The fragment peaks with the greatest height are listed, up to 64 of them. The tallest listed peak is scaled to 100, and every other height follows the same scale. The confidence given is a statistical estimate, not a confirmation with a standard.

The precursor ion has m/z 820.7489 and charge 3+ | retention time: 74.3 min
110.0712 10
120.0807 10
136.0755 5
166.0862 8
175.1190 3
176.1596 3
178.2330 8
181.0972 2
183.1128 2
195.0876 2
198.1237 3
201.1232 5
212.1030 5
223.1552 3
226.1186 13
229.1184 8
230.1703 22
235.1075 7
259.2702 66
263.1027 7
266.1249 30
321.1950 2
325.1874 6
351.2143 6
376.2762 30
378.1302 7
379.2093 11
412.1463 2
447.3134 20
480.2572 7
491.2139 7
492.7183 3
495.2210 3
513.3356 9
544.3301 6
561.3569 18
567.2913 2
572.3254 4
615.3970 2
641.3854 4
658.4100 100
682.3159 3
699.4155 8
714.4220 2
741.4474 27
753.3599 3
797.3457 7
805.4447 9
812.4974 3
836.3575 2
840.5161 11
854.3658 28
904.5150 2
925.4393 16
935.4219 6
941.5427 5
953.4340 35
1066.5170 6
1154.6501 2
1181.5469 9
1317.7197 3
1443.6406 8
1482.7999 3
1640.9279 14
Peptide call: AGHITSDDGVLDFDIVM[Oxidation]PNAK[TMT6plex], probability 99%
Modified residues: oxidation on M17 and a TMT 6/10/11-plex tag on K21
Elemental formula: C104[13C]4H171N26[15N]O36S
Matched intensity: 72%
Taxon: Bacillus subtilis
Precursor neutral mass: 2459.225 Da
Fragment matches: 110.0712 H immonium | 120.0807 F immonium | 195.0876 internal GH | 201.1232 internal LD-CO | 212.1030 internal PN | 229.1184 internal LD | 230.1703 intact tag | 235.1075 internal DF-CO | 263.1027 internal DF | 266.1249 b3+ | 321.1950 y4-NH3++ | 351.2143 a4+ | 376.2762 y1+ | 378.1302 internal DFD | 379.2093 b4+ | 447.3134 y2+ | 480.2572 b5+ | 491.2139 internal LDFD | 544.3301 y3-NH3+ | 561.3569 y3+ | 567.2913 b6+ | 641.3854 y4-NH3+ | 658.4100 y4+ | 682.3159 b7+ | 741.4474 y5-CH4SO+ | 797.3457 b8+ | 805.4447 y5+ | 836.3575 b9-H2O+ | 840.5161 y6-CH4SO+ | 854.3658 b9+ | 904.5150 y6+ | 925.4393 a10+ | 935.4219 b10-H2O+ | 953.4340 b10+ | 1066.5170 b11+ | 1181.5469 b12+ | 1443.6406 b14+

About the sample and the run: Source organism: Bacillus subtilis PY79. Sample details: strain: PY79; material: mature spores; extract: high pH reversed-phase peptide fraction; fraction: 2. Proteins were digested with trypsin. The mass spectrometer was Orbitrap Fusion.